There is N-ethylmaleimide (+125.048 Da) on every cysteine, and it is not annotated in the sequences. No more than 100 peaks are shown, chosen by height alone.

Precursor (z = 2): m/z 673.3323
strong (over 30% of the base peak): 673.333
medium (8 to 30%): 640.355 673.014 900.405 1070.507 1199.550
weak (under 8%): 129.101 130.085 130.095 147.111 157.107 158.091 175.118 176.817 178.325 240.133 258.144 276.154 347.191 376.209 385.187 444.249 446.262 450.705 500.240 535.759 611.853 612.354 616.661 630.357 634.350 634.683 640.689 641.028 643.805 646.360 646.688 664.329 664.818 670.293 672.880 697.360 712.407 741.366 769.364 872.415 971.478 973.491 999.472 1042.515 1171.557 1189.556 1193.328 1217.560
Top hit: RPTSCVMVAEK [0.99]
Elemental formula: C56H96N16O18S2
Bonds covered: 7 of 10
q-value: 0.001
Observed mass: 1344.650 Da
Residues whose order the peaks leave open: P2-C5
Peak annotations:
* 147.11 = y1
* 276.15 = y2
* 347.19 = y3
* 446.26 = y4
* 1189.56 = y10
* 670.29 = b5
* 769.36 = b6
* 385.19 = b6^2
* 900.41 = b7
* 450.71 = b7^2
* 999.47 = b8
* 500.24 = b8^2
* 1070.51 = b9
* 535.76 = b9^2
* 1199.55 = b10
* 129.10 = y1-H2O
* 130.09 = y1-NH3
* 258.14 = y2-H2O
* 741.37 = a6
* 872.42 = a7
* 971.48 = a8
* 1042.52 = a9
* 1171.56 = a10
* 664.33 = p-H2O^2
* 664.82 = p-NH3^2
* 673.33 = p^2

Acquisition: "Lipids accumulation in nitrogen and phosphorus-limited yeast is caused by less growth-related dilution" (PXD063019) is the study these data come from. Organisms in this study: Yarrowia lipolytica and Rhodotorula toruloides. Experimental condition: strain: IFO0880; material: cells; method: label-free data-dependent acquisition, Orbitrap Fusion Lumos. The proteins had been digested by trypsin. Peptide fragmentation: HCD.